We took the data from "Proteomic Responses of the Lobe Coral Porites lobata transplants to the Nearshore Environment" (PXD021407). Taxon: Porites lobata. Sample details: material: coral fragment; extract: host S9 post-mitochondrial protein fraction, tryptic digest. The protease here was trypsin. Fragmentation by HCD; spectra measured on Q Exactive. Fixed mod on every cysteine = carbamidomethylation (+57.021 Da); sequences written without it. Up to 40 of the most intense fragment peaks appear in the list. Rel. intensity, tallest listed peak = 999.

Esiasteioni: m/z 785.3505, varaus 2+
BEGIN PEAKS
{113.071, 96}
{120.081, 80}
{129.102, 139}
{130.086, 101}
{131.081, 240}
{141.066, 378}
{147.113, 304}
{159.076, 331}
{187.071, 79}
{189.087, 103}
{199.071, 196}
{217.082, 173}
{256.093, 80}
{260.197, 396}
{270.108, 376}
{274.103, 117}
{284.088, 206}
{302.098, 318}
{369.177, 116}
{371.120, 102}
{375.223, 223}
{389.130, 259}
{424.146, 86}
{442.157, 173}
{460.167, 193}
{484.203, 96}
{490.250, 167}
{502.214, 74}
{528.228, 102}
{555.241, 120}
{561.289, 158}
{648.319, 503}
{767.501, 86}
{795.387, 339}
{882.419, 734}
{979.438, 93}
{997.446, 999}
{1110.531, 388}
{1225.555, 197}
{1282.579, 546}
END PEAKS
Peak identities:
997.446  y9
882.419  y8
1282.579  y12
648.319  y6
260.197  y2
1110.531  y10
141.066  b2-H2O
270.108  b3-H2O
795.387  y7
159.076  b2
302.098  internal-EGD
147.113  y1
389.130  internal-SEGD
131.081  a2
375.223  y3
284.088  internal-EGD-H2O
1225.555  y11
199.071  internal-SE-H2O
460.167  b5
217.082  internal-SE
442.157  b5-H2O
490.250  y4
561.289  y5
129.102  y1-H2O
555.241  b6-H2O
274.103  internal-SEG
189.087  internal-SE-CO
130.086  y1-NH3
979.438  y9-H2O
120.081  imm F
256.093  internal-SEG-H2O
187.071  internal-EG
Peptide call: ASEGDLDSFSADDIK
Match confidence: very high, 99%
Modifications: none
Monoisotopic mass: 1568.6842 Da
Precursor mass error: +1.4 ppm
Explained intensity: 92%
Bonds covered: 13 of 14
Species: Porites lobata
Measured neutral mass: 1568.686 Da